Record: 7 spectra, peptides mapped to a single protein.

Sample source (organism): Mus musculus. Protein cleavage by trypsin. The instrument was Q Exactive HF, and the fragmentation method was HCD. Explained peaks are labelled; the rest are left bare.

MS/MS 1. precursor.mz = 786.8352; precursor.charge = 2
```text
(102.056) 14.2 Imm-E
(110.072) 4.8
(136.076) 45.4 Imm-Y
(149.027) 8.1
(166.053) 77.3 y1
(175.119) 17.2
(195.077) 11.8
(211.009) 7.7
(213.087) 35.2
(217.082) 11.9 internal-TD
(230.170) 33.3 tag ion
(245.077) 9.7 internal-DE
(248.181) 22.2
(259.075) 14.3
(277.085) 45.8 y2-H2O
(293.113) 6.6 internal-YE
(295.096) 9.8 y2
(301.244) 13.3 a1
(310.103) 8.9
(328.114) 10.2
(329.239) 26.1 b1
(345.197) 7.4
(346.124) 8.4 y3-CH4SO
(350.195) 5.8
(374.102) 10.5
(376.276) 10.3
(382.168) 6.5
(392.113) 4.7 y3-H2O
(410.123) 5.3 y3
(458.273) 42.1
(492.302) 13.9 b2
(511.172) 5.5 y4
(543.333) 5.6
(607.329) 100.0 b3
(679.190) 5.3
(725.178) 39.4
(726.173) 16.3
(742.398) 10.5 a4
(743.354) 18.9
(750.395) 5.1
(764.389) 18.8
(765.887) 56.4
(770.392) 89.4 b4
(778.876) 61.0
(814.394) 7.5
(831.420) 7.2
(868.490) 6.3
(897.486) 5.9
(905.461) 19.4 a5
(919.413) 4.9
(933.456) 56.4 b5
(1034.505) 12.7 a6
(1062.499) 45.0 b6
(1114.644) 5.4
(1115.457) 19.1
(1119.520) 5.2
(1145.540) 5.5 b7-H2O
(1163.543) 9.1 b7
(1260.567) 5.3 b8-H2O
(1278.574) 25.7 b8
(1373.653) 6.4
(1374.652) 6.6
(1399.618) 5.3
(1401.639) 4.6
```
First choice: [TMT6plex]-VYDYYETDEM[Oxidation] (99%)

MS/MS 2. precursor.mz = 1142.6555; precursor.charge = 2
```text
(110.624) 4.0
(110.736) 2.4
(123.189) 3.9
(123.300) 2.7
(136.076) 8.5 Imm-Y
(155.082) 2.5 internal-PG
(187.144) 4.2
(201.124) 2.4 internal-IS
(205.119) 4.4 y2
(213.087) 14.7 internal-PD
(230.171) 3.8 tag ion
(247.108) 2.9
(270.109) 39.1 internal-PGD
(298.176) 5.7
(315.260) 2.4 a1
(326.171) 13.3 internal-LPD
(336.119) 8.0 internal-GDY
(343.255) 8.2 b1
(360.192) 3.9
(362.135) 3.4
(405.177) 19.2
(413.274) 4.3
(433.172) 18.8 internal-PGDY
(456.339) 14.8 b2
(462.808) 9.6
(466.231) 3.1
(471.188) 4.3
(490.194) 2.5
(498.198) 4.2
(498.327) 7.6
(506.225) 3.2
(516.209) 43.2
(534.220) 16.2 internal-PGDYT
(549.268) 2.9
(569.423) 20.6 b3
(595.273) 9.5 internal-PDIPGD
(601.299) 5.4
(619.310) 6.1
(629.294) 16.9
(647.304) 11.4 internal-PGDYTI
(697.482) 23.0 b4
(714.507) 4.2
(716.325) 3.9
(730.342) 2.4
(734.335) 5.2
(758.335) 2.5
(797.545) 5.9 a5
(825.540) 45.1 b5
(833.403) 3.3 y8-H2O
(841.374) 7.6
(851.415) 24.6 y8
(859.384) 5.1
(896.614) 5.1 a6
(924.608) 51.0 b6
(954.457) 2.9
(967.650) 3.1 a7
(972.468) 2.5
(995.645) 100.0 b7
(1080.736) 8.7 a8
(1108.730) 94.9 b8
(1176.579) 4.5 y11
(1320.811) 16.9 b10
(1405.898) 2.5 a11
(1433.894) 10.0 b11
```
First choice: [TMT6plex]-LLLQQVALPDIPGDYTISV (99%)

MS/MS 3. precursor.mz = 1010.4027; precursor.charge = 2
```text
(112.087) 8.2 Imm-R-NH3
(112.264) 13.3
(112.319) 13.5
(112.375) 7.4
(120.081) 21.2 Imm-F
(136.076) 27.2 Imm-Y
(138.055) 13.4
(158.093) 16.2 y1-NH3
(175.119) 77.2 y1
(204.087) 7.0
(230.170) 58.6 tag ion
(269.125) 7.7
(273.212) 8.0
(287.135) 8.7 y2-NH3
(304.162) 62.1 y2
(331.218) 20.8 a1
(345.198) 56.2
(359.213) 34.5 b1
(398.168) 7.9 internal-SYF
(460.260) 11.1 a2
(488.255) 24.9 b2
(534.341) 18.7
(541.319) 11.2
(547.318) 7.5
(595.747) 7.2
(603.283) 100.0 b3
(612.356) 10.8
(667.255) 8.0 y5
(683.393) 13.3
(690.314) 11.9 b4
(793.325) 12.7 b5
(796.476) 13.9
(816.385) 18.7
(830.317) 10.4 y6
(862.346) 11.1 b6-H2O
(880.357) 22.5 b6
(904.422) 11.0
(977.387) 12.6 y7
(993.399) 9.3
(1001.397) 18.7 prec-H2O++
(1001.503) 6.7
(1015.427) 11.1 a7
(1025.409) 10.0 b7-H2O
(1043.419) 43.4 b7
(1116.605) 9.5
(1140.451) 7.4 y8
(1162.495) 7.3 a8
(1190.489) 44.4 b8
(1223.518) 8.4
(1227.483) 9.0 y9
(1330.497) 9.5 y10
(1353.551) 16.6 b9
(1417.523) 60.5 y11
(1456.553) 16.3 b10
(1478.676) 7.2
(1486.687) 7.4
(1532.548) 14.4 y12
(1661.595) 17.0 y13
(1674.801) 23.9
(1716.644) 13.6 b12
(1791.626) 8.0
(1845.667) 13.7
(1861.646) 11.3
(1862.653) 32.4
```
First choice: [TMT6plex]-EEDSCSYFYCMEER (99%)

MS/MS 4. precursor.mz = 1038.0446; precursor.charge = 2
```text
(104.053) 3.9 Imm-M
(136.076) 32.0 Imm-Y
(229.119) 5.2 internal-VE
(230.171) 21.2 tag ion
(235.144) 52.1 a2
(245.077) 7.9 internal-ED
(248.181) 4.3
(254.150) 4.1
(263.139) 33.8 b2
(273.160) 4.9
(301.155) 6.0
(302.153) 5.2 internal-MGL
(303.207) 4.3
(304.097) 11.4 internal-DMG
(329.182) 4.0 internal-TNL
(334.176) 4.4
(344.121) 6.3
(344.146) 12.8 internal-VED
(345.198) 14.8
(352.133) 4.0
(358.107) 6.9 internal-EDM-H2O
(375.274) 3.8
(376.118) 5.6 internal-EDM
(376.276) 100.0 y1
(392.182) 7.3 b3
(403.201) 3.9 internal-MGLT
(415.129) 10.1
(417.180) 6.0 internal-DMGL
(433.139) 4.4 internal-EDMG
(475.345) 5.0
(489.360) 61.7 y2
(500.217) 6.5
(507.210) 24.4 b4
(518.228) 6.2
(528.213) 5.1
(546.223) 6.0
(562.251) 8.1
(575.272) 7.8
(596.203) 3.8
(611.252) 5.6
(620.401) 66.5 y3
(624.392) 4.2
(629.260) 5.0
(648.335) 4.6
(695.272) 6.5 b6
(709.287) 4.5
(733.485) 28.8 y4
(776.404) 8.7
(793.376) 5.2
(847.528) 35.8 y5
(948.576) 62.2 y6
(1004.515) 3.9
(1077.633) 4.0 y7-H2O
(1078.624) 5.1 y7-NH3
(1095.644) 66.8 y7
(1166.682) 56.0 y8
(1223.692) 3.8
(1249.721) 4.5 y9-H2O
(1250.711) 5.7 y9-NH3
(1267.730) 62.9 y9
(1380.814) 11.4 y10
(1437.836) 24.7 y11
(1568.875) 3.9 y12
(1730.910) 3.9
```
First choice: YVEDMGLTAFTNLMIK[TMT6plex] (99%)

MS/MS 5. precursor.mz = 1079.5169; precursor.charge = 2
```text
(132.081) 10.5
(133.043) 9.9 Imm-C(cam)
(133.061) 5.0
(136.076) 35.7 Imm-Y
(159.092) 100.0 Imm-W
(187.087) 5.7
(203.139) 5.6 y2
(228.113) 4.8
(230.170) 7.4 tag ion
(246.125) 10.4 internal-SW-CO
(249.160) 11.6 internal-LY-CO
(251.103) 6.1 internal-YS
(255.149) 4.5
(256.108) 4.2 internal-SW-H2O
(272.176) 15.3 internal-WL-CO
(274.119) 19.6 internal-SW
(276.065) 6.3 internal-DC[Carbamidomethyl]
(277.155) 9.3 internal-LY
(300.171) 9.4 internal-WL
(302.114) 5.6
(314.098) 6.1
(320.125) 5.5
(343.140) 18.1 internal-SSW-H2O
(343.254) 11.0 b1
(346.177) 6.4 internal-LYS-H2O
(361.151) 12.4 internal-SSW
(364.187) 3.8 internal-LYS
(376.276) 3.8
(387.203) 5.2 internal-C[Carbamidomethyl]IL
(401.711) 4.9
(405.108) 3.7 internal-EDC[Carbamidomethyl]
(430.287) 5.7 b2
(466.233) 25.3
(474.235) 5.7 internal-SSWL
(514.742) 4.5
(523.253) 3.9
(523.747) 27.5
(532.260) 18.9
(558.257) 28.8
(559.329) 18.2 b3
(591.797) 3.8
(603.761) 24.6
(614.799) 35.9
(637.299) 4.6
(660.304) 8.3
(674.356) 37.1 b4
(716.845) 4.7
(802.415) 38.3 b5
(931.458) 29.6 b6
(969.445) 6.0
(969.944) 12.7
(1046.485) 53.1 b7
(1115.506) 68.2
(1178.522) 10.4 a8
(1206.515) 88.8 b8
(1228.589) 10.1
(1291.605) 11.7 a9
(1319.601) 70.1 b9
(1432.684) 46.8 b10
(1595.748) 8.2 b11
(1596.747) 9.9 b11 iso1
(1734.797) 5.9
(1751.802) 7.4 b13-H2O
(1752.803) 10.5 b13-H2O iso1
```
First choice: [TMT6plex]-LSEDQEDC[Carbamidomethyl]ILYSSWLA (99%)

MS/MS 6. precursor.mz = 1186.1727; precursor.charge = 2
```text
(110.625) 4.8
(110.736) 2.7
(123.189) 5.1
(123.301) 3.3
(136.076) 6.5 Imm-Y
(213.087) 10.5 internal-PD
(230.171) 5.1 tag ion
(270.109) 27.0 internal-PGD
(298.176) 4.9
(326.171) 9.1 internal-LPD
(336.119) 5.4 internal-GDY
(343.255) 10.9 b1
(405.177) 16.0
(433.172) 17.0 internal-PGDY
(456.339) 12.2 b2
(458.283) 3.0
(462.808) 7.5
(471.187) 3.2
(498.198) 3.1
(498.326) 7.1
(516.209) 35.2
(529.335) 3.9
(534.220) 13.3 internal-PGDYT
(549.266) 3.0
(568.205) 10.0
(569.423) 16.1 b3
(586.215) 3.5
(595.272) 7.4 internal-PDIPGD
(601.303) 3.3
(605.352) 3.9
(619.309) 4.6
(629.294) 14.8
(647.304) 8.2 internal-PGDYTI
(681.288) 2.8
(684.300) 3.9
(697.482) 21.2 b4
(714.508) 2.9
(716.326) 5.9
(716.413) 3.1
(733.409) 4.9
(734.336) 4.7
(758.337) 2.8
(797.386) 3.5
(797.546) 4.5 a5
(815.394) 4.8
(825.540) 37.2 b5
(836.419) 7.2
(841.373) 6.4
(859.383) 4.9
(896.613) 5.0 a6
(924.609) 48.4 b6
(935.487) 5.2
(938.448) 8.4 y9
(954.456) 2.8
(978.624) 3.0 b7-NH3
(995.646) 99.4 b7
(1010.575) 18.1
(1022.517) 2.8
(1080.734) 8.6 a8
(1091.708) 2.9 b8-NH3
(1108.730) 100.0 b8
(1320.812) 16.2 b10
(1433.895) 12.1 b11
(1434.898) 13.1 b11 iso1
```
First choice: [TMT6plex]-LLLQQVALPDIPGDYTISVS (99%)

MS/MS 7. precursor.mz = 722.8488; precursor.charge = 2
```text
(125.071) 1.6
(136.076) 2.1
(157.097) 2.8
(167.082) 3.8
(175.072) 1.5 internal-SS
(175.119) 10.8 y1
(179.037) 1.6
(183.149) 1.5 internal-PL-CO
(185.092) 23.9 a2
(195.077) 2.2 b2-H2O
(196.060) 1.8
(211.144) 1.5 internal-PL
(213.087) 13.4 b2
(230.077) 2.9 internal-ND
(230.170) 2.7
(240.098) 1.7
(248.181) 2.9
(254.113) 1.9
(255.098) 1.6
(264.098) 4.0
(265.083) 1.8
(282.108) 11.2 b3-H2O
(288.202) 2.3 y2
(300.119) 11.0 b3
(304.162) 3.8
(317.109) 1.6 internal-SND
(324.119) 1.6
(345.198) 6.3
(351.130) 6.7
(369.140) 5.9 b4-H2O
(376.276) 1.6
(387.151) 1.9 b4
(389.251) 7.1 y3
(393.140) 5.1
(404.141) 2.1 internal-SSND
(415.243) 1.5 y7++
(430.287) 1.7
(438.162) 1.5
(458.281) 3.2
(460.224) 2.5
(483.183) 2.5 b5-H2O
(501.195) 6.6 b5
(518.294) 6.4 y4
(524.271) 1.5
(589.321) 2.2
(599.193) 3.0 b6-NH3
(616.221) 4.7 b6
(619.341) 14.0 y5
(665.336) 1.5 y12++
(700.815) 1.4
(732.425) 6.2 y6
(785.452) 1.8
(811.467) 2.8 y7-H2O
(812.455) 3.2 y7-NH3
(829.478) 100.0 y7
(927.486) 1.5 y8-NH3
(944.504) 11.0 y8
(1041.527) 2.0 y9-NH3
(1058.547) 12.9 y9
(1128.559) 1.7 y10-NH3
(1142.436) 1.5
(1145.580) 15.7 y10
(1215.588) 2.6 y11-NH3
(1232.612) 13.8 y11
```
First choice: DPSSNDPLTETIR (99%)

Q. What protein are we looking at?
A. Murinoglobulin-1 (Mug1, P28665).

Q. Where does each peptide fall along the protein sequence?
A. EEDSCSYFYCMEER (417-430), LSEDQEDCILYSSWLA (627-642), YVEDMGLTAFTNLMIK (660-675), DPSSNDPLTETIR (722-734), LLLQQVALPDIPGDYTISV (1300-1318), LLLQQVALPDIPGDYTISVS (1300-1319), VYDYYETDEM (1451-1460).

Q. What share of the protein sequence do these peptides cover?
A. The peptides include 89 of the 1476 residues of the protein (6%).